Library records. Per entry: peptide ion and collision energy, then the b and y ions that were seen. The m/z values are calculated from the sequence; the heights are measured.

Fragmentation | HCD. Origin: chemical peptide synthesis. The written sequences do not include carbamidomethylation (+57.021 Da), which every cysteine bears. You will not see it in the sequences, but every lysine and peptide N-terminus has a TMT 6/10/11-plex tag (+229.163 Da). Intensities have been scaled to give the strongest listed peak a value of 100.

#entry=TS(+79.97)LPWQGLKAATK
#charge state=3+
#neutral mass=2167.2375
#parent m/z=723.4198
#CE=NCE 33
1146.761 = 2 y7
1022.491 = 2 b6
976.656 = 3 y5
919.521 = 2 y12(2+)
846.468 = 3 b11(2+)
836.022 = 47 y11(2+)
779.479 = 100 y10(2+)
775.431 = 12 b9(2+)
730.953 = 6 y9(2+)
637.913 = 14 y8(2+)
619.398 = 21 y4
611.300 = 11 b3
573.884 = 30 y7(2+)
548.361 = 13 y3
545.373 = 7 y6(2+)
498.216 = 22 b2
488.831 = 16 y5(2+)
477.323 = 11 y2
376.276 = 12 y1
331.218 = 21 b1
//

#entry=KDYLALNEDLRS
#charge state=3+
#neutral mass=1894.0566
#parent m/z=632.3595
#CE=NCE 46
1308.643 = 2 y11
1193.616 = 7 y10
1049.640 = 5 b5
1030.553 = 3 y9
978.602 = 6 b4
917.469 = 7 y8
895.514 = 3 b11(2+)
865.518 = 8 b3
846.432 = 4 y7
760.922 = 4 b9(2+)
733.348 = 5 y6
702.455 = 13 b2
638.887 = 7 b7(2+)
619.305 = 2 y5
587.428 = 3 b1
581.865 = 9 b6(2+)
525.323 = 38 b5(2+)
489.805 = 35 b4(2+)
433.263 = 34 b3(2+)
375.235 = 69 y3
351.731 = 100 b2(2+)
294.218 = 5 b1(2+)
262.151 = 6 y2
//

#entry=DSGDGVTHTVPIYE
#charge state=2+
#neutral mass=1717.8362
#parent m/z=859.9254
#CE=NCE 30
1198.590 = 31 b10
1099.522 = 19 b9
998.474 = 13 b8
861.415 = 23 b7
786.399 = 23 b13(2+)
760.367 = 16 b6
704.867 = 23 b12(2+)
661.299 = 4 b5
648.325 = 21 b11(2+)
620.329 = 11 y5
604.278 = 18 b4
599.799 = 51 b10(2+)
550.265 = 89 b9(2+)
521.261 = 100 y4
499.741 = 26 b8(2+)
424.208 = 4 y3
345.197 = 3 b1
311.124 = 58 y2
148.060 = 3 y1
//

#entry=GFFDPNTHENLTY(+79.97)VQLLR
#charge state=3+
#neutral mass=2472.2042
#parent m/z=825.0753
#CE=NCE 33
1465.720 = 2 y11
1328.661 = 5 y10
1199.618 = 12 y9
1094.017 = 1 y17(2+)
1085.575 = 7 y8
1036.969 = 1 b15(2+)
1008.499 = 11 b7
972.940 = 2 b14(2+)
972.491 = 14 y7
923.406 = 2 b13(2+)
907.451 = 9 b6
889.435 = 26 y14(2+)
871.444 = 7 y6
801.891 = 2 b12(2+)
793.408 = 8 b5
783.887 = 4 y12(2+)
751.367 = 8 b11(2+)
733.364 = 12 y11(2+)
696.355 = 100 b4
694.825 = 17 b10(2+)
637.804 = 19 b9(2+)
628.414 = 5 y5
581.328 = 4 b3
573.282 = 10 b8(2+)
529.346 = 5 y4
434.260 = 3 b2
401.287 = 5 y3
288.203 = 6 y2
287.192 = 2 b1
175.119 = 15 y1
//

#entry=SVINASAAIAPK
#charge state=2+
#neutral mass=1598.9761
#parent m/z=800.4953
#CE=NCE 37
1184.720 = 3 y10
1127.662 = 14 b10
1071.636 = 5 y9
1056.625 = 18 b9
957.593 = 4 y8
943.541 = 35 b8
886.556 = 7 y7
872.504 = 19 b7
801.467 = 15 b6
799.524 = 5 y6
728.487 = 8 y5
714.435 = 16 b5
657.450 = 8 y4
643.398 = 24 b4
642.398 = 1 y11(2+)
544.366 = 34 y3
529.355 = 22 b3
473.328 = 100 y2
416.271 = 35 b2
376.276 = 16 y1
317.202 = 26 b1
//

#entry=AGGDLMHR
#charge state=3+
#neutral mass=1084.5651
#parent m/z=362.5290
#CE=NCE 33
785.372 = 1 y7
643.361 = 9 b5
556.302 = 5 y4
530.277 = 100 b4
443.218 = 39 y3
415.250 = 23 b3
358.229 = 10 b2
312.178 = 40 y2
301.207 = 7 b1
278.655 = 2 y4(2+)
222.113 = 4 y3(2+)
175.119 = 34 y1
156.593 = 9 y2(2+)
//

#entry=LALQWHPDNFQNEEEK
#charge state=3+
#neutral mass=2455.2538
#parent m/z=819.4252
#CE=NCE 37
1478.696 = 9 y10
1381.643 = 3 y9
1266.616 = 4 y8
1152.573 = 5 y7
1005.505 = 8 y6
978.572 = 14 b6
877.446 = 19 y5
847.436 = 1 b12(2+)
841.513 = 39 b5
808.381 = 1 y11(2+)
790.415 = 2 b11(2+)
763.404 = 15 y4
739.852 = 4 y10(2+)
726.385 = 4 b10(2+)
655.434 = 100 b4
652.851 = 8 b9(2+)
634.361 = 21 y3
595.830 = 9 b8(2+)
527.375 = 39 b3
505.318 = 24 y2
489.790 = 10 b6(2+)
414.291 = 31 b2
376.276 = 32 y1
343.254 = 18 b1
//

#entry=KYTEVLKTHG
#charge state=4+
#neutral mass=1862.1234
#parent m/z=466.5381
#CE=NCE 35
1079.650 = 1 b5
980.582 = 2 b4
784.488 = 2 y5
671.404 = 4 y4
596.871 = 10 b6(2+)
551.018 = 82 b8(3+)
540.329 = 38 b5(2+)
517.336 = 100 b7(3+)
490.794 = 50 b4(2+)
442.282 = 3 y6(2+)
426.273 = 7 b3(2+)
392.748 = 2 y5(2+)
375.749 = 5 b2(2+)
336.206 = 2 y4(2+)
314.146 = 9 y3
294.218 = 4 b1(2+)
213.098 = 28 y2
//

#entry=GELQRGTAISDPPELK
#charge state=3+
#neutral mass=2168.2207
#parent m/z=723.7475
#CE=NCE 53
1127.651 = 2 y8
1042.584 = 1 b8
971.547 = 2 b7
927.535 = 3 y6
870.500 = 3 b6
812.508 = 5 y5
715.455 = 15 y4
679.367 = 3 b11(2+)
657.377 = 26 b4
618.402 = 10 y3
564.329 = 4 y8(2+)
529.318 = 39 b3
521.796 = 3 b8(2+)
489.360 = 26 y2
464.271 = 2 y6(2+)
435.753 = 2 b6(2+)
416.234 = 100 b2
407.243 = 5 b5(2+)
376.276 = 47 y1
287.192 = 26 b1
//

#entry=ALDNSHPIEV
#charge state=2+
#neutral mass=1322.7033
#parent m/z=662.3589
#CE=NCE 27
867.452 = 74 b6
795.400 = 4 y7
730.393 = 12 b5
681.357 = 1 y6
643.361 = 3 b4
603.819 = 100 b9(2+)
594.325 = 3 y5
539.298 = 74 b8(2+)
529.318 = 11 b3
482.756 = 15 b7(2+)
457.266 = 70 y4
434.230 = 32 b6(2+)
414.291 = 1 b2
360.213 = 2 y3
301.207 = 2 b1
247.129 = 6 y2
//